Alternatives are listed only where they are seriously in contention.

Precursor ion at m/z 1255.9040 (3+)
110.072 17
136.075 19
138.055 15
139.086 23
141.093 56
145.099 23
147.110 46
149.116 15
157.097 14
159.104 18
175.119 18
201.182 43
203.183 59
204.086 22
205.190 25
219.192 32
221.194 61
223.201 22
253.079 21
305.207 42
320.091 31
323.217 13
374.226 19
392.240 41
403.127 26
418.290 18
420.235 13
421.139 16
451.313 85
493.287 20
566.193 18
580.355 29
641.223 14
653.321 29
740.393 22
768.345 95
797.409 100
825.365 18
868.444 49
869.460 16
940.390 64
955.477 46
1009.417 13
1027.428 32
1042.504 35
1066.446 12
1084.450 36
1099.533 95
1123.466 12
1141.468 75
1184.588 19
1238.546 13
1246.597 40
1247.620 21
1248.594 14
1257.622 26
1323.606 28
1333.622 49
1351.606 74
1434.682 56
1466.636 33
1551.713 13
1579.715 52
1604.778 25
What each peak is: 451.313 [y1 +K(+304.21)], 580.355 [y2 +E], 740.393 [y3 +C(+57.02)], 797.409 [y4 +G], 868.444 [y5 +A], 955.477 [y6 +S], 1042.504 [y7 +S], 1099.533 [y8 +G], 1246.597 [y9 +F], 1333.622 [y10 +S], 1434.682 [y11 +T], 1604.778 [y13 +GI], 392.240 [b1 +(+304.21)-S], 493.287 [b2 +T], 653.321 [b3 +C(+57.02)], 768.345 [b4 +N(+0.98)], 825.365 [b5 +G], 940.390 [b6 +D], 1027.428 [b7 +S], 1084.450 [b8 +G], 1141.468 [b9 +G], 1351.606 [b11 +PL], 1466.636 [b12 +N(+0.98)], 1579.715 [b13 +L], 1009.417 [b7-H2O], 1066.446 [b8-H2O], 1123.466 [b9-H2O], 1323.606 [a11], 1551.713 [a13], 136.075 [immonium Y]
Possible peptides:
  (+304.21)-STC(+57.02)N(+0.98)GDSGGPLN(+0.98)LNGM(+15.99)TYGITSFGSSAGC(+57.02)EK(+304.21) (0.85)
  (+304.21)-STC(+57.02)N(+0.98)GDSGGPLNLN(+0.98)GM(+15.99)TYGITSFGSSAGC(+57.02)EK(+304.21) (0.10)
These differ only in where the modification sits.
Elemental formula: C141[13C]14H245N41[15N]2O59S3 | Calculated monoisotopic mass: 3764.7065 Da | Precursor mass error: -4.3 ppm | Intensity explained: 61% | Backbone bonds with an ion: 24 of 30 | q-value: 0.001

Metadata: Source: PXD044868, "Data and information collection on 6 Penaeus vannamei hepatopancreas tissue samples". Species sampled: Penaeus vannamei. Conditions of this sample: material: hepatopancreas; treatment: white spot syndrome virus infection; time: 12 h post infection. Enzyme used for proteolysis: trypsin. Spectra from Q Exactive HF.